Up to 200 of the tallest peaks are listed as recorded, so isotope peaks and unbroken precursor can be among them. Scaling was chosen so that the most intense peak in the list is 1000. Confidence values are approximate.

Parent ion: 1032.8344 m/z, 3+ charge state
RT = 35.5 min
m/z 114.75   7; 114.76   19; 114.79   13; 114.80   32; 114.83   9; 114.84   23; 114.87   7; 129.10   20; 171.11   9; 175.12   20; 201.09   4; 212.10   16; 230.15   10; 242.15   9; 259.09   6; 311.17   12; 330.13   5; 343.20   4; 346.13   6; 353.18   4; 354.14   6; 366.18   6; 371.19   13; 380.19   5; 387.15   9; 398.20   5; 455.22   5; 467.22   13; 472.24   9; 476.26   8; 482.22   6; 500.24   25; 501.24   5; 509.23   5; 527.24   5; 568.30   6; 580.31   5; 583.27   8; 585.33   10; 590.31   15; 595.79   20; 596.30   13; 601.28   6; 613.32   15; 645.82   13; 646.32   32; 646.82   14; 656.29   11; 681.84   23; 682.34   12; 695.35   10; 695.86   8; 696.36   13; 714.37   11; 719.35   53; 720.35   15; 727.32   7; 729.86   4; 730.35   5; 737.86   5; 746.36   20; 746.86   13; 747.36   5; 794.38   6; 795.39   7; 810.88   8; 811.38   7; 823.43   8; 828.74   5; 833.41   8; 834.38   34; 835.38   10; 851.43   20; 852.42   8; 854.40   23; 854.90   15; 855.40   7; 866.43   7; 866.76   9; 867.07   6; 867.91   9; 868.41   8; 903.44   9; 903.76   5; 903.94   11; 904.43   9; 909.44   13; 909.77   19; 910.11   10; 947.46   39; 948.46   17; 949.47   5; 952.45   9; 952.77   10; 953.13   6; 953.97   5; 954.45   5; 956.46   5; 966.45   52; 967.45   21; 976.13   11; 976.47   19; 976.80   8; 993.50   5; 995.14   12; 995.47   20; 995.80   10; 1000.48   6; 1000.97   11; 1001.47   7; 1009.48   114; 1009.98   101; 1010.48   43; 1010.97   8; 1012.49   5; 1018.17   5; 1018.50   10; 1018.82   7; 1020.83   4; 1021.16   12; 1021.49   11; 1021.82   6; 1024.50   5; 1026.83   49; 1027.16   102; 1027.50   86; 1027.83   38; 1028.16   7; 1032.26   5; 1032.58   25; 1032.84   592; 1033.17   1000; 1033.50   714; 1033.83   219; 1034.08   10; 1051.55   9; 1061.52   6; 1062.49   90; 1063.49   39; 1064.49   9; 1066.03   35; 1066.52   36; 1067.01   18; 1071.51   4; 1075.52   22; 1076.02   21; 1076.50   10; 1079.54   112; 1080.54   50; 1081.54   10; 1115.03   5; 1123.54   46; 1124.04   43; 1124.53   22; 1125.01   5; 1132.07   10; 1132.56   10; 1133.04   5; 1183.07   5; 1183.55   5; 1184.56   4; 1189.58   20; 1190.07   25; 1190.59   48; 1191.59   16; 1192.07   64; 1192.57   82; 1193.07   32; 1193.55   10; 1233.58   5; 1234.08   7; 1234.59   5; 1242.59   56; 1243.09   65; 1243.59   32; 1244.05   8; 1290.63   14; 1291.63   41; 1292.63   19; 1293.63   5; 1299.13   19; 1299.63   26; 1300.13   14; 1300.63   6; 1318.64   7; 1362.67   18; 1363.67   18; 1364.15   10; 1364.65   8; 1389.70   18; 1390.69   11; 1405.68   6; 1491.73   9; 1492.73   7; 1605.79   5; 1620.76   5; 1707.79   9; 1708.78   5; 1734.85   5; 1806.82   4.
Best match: LGAEELTHDIPNVSEEATKDLDENGMIR
Estimated probability: 99%
Other contenders: none in contention
Theoretical neutral mass: 3095.4717 Da | Mass error: +3.1 ppm | Backbone bonds with an ion: 24 of 27 | From protein: DNA-directed RNA polymerase subunit beta (rpoB, F0RA30) | Position in protein: 809-836 | Taxon: Cellulophaga lytica | Neutral mass: 3095.481 Da | Order not shown by the fragments: P11-N12, G25-I27
Peak assignments: 171.11: b2+, 175.12: y1+, 201.09: int AE, 212.10: int PN, 230.15: int TK, 242.15: b3+, 259.09: int EE, 311.17: int PNV, 330.13: int AEE, 343.20: a4+, 346.13: int SEE, 353.18: b4-H2O+, 366.18: int HDI, 371.19: b4+, 387.15: int GAEE, 398.20: int PNVS, 467.22: int LTHD, 472.24: a5+, 476.26: y4+, 482.22: b5-H2O+, 500.24: b5+, 501.24: b5+ M+1, 527.24: int PNVSE, 585.33: a6+, 590.31: y5+, 595.79: y10++, 596.30: y10++ M+1, 613.32: b6+, 645.82: b12++, 646.32: y11++, 646.82: y11++ M+1, 656.29: int PNVSEE, 681.84: y12++, 682.34: y12++ M+1, 695.35: b13++, 695.86: b13++ M+1, 696.36: b7-H2O+, 714.37: b7+, 719.35: y6+, 720.35: y6+ M+1, 729.86: b14-H2O++, 730.35: b14-NH3++, 746.36: y13++, 746.86: y13++ M+1, 747.36: y13++ M+2, 794.38: b15-H2O++, 810.88: y14++, 811.38: y14++ M+1, 823.43: a8+, 833.41: b8-H2O+, 834.38: y7+, 835.38: y7+ M+1, 851.43: b8+, 852.42: b8+ M+1, 854.40: y15++, 854.90: y15++ M+1, 855.40: y15++ M+2, 867.91: b16++, 868.41: b16++ M+1, 903.44: b17++, 903.94: b17++ M+1, 947.46: y8+, 948.46: y8+ M+1, 949.47: y8+ M+2, 952.45: y17-NH3++, 966.45: b9+, 967.45: b9+ M+1, 976.13: y26+++, 976.47: y26+++ M+1, 976.80: y26+++ M+2, 995.14: y27+++, 995.47: y27+++ M+1, 995.80: y27+++ M+2, 1000.48: y18-H2O++, 1000.97: y18-NH3++, 1001.47: y18-NH3++ M+1, 1009.48: y18++, 1009.98: y18++ M+1, 1010.48: y18++ M+2, 1010.97: y18++ M+3, 1026.83: precursor-H2O+++, 1027.16: precursor-NH3+++, 1027.50: precursor-NH3+++ M+1, 1027.83: precursor-NH3+++ M+2, 1028.16: precursor-NH3+++ M+3, 1032.84: precursor+++, 1033.17: precursor+++ M+1, 1033.50: precursor+++ M+2, 1033.83: precursor+++ M+3, 1051.55: a10+, 1061.52: b10-H2O+, 1062.49: y9+, 1063.49: y9+ M+1, 1064.49: y9+ M+2, 1066.03: y19++, 1075.52: b20++, 1076.02: b20++ M+1, 1079.54: b10+, 1080.54: b10+ M+1, 1081.54: b10+ M+2, 1115.03: y20-NH3++, 1123.54: y20++, 1124.04: y20++ M+1, 1132.07: b21++, 1183.07: y21-H2O++, 1183.55: y21-NH3++, 1189.58: b22++, 1190.07: b22++ M+1, 1190.59: y10+, 1191.59: y10+ M+1, 1192.07: y21++, 1192.57: y21++ M+1, 1193.07: y21++ M+2, 1233.58: y22-H2O++, 1234.08: y22-H2O++ M+1, 1234.59: y22-H2O++ M+2, 1242.59: y22++, 1243.09: y22++ M+1, 1243.59: y22++ M+2, 1290.63: b12+, 1291.63: y11+, 1292.63: y11+ M+1, 1293.63: y11+ M+2, 1299.13: y23++, 1299.63: y23++ M+1, 1300.13: y23++ M+2, 1300.63: y23++ M+3, 1362.67: y12+, 1363.67: y24++, 1389.70: b13+, 1390.69: b13+ M+1, 1605.79: b15+, 1620.76: y14+, 1707.79: y15+, 1708.78: y15+ M+1

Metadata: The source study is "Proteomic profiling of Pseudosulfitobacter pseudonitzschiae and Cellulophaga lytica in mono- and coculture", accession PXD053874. The study's record names Cellulophaga lytica and Pseudosulfitobacter pseudonitzschiae. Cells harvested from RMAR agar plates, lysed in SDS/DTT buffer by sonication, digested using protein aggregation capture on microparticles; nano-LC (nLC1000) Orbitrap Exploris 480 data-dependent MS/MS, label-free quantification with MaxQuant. Sample conditions: material: cells from agar colonies; medium: RMAR agar (1.2% agar). Peptides were generated by digestion with trypsin. Measured on Orbitrap Exploris 480 (HCD).